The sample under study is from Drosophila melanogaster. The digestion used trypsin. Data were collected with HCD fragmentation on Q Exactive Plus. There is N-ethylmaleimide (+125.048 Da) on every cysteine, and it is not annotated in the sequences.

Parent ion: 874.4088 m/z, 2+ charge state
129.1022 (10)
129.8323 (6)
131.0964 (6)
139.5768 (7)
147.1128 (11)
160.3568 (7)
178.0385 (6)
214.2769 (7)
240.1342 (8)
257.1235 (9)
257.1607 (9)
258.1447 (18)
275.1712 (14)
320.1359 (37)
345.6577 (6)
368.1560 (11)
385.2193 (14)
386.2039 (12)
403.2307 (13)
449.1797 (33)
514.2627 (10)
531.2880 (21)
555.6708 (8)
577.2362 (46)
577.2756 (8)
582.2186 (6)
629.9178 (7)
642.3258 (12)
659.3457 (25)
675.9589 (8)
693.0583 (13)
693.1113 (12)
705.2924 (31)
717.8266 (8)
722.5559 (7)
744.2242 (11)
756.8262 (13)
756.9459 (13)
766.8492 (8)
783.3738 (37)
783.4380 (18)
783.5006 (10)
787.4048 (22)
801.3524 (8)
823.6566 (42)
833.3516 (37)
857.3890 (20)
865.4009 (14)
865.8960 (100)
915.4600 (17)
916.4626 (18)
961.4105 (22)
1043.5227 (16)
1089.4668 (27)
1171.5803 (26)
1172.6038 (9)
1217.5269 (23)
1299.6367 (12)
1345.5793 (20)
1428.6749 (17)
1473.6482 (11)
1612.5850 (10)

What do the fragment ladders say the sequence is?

Precursor: m/z 874.4088; charge: 2+; neutral mass: 1746.803 Da.

The y ions, taken from the C-terminus, build up from water plus a proton (19.018):
y1 147.1128: +128.0950 = K
y2 275.1712: +128.0584 = Q
y3 403.2307: +128.0595 = Q
y4 531.2880: +128.0573 = Q
y5 659.3457: +128.0577 = Q
y6 787.4048: +128.0591 = Q
y7 915.4600: +128.0552 = Q
y8 1043.5227: +128.0627 = Q
y9 1171.5803: +128.0576 = Q
y10 1299.6367: +128.0564 = Q
y11 1428.6749: +129.0382 = E
Subtract the last y ion from the whole peptide (MH+): 319.14 = unidentified residues

Reading from the N-terminal end, the b series starts at a proton (1.007):
b? 320.1359: +319.1286 = unidentified residues
b? 449.1797: +129.0438 = E
b? 577.2362: +128.0565 = Q
b? 705.2924: +128.0562 = Q
b? 833.3516: +128.0592 = Q
b? 961.4105: +128.0589 = Q
b? 1089.4668: +128.0563 = Q
b? 1217.5269: +128.0601 = Q
b? 1345.5793: +128.0524 = Q
b? 1473.6482: +128.0689 = Q
From the last b ion to the whole peptide (MH+, less water): 256.15 = maybe K + Q; order not shown

Combined: <319.1286>EQQQQQQQQQK. These steps give only the mass of each gap.

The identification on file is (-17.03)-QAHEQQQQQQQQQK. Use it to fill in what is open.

319.1286: (-17.03)-QAH, 319.128 by calculation
Its calculated mass is 1746.803 Da, and the precursor gives 1746.803.

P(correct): 99%
Interpreted peaks: 147.1128 -> y1 +K, 275.1712 -> y2 +Q, 403.2307 -> y3 +Q, 531.2880 -> y4 +Q, 659.3457 -> y5 +Q, 787.4048 -> y6 +Q, 915.4600 -> y7 +Q, 1043.5227 -> y8 +Q, 1171.5803 -> y9 +Q, 1299.6367 -> y10 +Q, 1428.6749 -> y11 +E, 783.3738 -> y12 2+ +H, 320.1359 -> b3 +(-17.03)-QAH, 449.1797 -> b4 +E, 577.2362 -> b5 +Q, 705.2924 -> b6 +Q, 833.3516 -> b7 +Q, 961.4105 -> b8 +Q, 1089.4668 -> b9 +Q, 1217.5269 -> b10 +Q, 1345.5793 -> b11 +Q, 1473.6482 -> b12 +Q, 801.3524 -> b13 2+ +Q, 129.1022 -> y1-H2O, 257.1607 -> y2-H2O, 258.1447 -> y2-NH3, 385.2193 -> y3-H2O, 386.2039 -> y3-NH3, 514.2627 -> y4-NH3, 642.3258 -> y5-NH3, 865.4009 -> parent-H2O 2+, 865.8960 -> parent-NH3 2+, 257.1235 -> internal QQ, 916.4626 -> y7 isotope